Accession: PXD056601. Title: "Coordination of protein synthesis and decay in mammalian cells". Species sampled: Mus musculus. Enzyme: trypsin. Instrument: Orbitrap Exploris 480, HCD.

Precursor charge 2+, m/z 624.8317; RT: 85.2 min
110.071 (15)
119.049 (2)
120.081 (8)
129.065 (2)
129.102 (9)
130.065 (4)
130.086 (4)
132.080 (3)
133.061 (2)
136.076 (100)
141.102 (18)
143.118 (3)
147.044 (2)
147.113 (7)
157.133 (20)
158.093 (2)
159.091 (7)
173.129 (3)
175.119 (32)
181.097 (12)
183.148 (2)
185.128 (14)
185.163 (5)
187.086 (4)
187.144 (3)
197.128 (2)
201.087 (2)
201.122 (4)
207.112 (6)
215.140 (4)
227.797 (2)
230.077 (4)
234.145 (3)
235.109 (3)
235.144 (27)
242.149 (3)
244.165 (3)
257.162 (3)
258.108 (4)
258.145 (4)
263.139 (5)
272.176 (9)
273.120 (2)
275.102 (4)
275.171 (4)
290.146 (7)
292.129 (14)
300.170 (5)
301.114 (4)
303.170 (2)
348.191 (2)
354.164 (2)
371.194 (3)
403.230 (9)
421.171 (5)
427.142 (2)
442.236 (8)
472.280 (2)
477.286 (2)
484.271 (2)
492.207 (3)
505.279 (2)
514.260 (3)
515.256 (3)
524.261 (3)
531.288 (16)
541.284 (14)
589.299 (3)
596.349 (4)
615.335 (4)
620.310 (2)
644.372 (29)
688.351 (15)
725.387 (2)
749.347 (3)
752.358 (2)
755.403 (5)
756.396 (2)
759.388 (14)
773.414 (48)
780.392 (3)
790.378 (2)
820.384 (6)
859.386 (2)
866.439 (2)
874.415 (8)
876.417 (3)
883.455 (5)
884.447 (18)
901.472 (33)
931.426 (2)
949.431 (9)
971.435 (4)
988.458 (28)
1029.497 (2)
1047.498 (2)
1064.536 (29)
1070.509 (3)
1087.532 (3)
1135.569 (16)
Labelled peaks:
immonium Y: 136.076
a2: 157.133
y1-NH3: 158.093
y1: 175.119
b2: 185.128
int. AY-CO: 207.112
int. AY: 235.109
int. LQ: 242.149
int. QE: 258.108
y2-NH3: 273.120
y2: 290.146
int. YQ: 292.129
b3: 348.191
int. QEL: 371.194
y3: 403.230
int. YQE: 421.171
y7-H2O++: 442.236
int. AYQE: 492.207
y4-NH3: 514.260
y8-NH3++: 524.261
y4: 531.288
y5: 644.372
y6-H2O: 755.403
y6: 773.414
y7-H2O: 883.455
y7-NH3: 884.447
y7: 901.472
y8: 1064.536
y9: 1135.569
Plausible peptides:
- LAYQELQIDR (secure)
Chemical formula: C55H89N15O18
Precursor error: -1.7 ppm
Intensity explained: 54%
Backbone bonds with an ion: 9 of 9
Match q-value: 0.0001
From protein: ADP-ribosylation factor GTPase-activating protein 2 (Arfgap2, Q99K28)
Position in protein: 275-284
Precursor neutral mass: 1247.649 Da
Order not fixed by the main ion series: none